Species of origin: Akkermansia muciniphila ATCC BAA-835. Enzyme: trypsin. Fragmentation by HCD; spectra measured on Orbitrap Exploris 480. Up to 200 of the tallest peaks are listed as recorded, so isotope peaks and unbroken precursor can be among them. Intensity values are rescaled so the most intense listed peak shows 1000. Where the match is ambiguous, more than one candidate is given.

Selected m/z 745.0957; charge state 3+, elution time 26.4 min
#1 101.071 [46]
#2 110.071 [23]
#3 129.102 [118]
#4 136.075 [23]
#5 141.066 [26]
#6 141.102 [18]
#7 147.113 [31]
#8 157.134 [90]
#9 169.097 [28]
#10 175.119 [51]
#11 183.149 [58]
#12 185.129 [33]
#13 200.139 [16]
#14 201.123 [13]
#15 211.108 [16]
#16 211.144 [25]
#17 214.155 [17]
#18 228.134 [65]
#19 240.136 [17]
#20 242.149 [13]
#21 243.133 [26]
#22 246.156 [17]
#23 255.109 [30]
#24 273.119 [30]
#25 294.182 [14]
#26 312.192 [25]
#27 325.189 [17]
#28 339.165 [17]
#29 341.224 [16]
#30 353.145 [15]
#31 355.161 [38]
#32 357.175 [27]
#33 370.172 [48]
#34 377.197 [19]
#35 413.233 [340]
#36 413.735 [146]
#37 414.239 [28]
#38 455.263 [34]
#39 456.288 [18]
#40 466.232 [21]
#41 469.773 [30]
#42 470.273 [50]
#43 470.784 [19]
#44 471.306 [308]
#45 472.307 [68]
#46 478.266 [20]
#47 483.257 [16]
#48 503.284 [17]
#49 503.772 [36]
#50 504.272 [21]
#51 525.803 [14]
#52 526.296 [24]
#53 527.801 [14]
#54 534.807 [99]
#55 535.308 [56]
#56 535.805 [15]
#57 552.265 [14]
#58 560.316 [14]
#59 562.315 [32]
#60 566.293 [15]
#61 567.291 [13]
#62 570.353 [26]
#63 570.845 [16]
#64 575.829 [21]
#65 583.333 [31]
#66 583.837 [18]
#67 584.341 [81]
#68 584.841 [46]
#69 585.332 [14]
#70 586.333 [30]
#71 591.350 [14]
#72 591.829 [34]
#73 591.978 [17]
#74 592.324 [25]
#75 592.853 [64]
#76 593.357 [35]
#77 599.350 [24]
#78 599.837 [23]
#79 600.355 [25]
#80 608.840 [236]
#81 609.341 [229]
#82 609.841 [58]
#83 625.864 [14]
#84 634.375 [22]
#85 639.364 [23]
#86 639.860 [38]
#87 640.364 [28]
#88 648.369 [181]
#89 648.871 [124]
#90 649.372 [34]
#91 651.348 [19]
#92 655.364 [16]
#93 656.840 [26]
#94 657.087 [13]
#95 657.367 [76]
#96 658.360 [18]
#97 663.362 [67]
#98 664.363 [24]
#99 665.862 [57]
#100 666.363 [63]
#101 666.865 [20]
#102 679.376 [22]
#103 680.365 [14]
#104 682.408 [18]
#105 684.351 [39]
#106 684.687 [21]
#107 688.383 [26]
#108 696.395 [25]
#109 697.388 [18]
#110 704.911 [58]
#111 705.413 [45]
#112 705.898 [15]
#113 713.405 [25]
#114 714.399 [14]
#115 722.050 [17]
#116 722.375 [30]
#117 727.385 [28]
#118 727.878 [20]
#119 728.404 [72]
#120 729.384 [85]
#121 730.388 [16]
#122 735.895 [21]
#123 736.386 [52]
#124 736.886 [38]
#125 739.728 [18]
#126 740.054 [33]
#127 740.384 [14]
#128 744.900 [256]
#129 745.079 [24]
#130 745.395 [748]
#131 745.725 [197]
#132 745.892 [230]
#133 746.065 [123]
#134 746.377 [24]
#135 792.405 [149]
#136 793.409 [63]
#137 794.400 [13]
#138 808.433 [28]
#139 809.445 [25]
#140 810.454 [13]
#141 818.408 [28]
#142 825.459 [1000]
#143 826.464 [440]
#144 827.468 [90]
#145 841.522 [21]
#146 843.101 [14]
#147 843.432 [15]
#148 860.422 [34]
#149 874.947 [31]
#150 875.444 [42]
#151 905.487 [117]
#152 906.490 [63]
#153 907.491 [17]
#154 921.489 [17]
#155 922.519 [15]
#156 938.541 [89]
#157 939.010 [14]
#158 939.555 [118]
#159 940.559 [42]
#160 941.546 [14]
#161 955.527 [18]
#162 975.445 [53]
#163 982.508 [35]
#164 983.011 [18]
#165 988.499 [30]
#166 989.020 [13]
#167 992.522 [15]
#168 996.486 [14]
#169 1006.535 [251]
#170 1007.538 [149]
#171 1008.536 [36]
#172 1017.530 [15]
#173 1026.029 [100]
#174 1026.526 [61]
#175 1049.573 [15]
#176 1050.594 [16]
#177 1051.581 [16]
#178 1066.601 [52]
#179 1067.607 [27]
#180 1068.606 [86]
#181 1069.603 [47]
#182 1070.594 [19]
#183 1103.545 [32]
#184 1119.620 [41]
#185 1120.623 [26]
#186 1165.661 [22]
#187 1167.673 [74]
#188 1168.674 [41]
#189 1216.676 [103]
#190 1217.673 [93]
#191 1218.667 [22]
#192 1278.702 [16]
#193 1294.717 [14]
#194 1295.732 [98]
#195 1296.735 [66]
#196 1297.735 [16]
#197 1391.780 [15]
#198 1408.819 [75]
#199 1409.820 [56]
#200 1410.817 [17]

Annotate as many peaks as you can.
* 175.119 = y1 +R
* 471.306 = y4 +PAK
* 586.333 = y5 +D
* 657.367 = y6 +A
* 728.404 = y7 +A
* 825.459 = y8 +P
* 413.233 = y8++
* 938.541 = y9 +I
* 469.773 = y9++
* 1066.601 = y10 +Q
* 1165.661 = y11 +V
* 583.333 = y11++
* 1294.717 = y12 +E
* 129.102 = b2++ +KK
* 599.350 = b5 +DNL
* 939.555 = b8 +NLI
* 1068.606 = b9 +E
* 534.807 = b9++
* 1167.673 = b10 +V
* 584.341 = b10++
* 1295.732 = b11 +Q
* 648.369 = b11++
* 1408.819 = b12 +I
* 704.911 = b12++
* 639.364 = y6-H2O
* 808.433 = y8-NH3
* 1049.573 = y10-NH3
* 1050.594 = b9-H2O
* 1051.581 = b9-NH3
* 525.803 = b9-H2O++
* 526.296 = b9-NH3++
* 575.829 = b10-NH3++
* 1278.702 = b11-NH3
* 639.860 = b11-NH3++
* 1391.780 = b12-NH3
* 696.395 = b12-NH3++
* 141.102 = PA-CO internal
* 169.097 = PA internal
* 183.149 = IP-CO internal
* 200.139 = AK internal
* 211.144 = IP internal
* 214.155 = QI-CO internal
* 228.134 = NL internal
* 240.136 = PAA internal
* 242.149 = QI internal
* 243.133 = IE internal
* 339.165 = EVQ-H2O internal
* 355.161 = PAAD internal
* 357.175 = EVQ internal
* 455.263 = NLNL internal
* 101.071 = imm(Q)
* 413.735 = y8++ isotope
* 414.239 = y8++ 2nd isotope
* 472.307 = y4 isotope
* 535.308 = b9++ isotope
* 535.805 = b9++ 2nd isotope
* 583.837 = y11++ isotope
* 584.841 = b10++ isotope
* 640.364 = b11-NH3++ isotope
* 648.871 = b11++ isotope
* 649.372 = b11++ 2nd isotope
* 705.413 = b12++ isotope
* 826.464 = y8 isotope
* 827.468 = y8 2nd isotope
* 940.559 = b8 isotope
* 1067.607 = y10 isotope
* 1069.603 = b9 isotope
* 1168.674 = b10 isotope
* 1296.735 = b11 isotope
* 1297.735 = b11 2nd isotope
* 1409.820 = b12 isotope
* 1410.817 = b12 2nd isotope

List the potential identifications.
* KKDNLNLIEVQIPAADPAKR, probability 0.99
Looks chimeric with: ALSSKLLQYQKDMPEENIK (3+, m/z 745.73): y1 147.113, b2 185.129, y4 503.284, y7 860.422, y8 975.445, y9 1103.545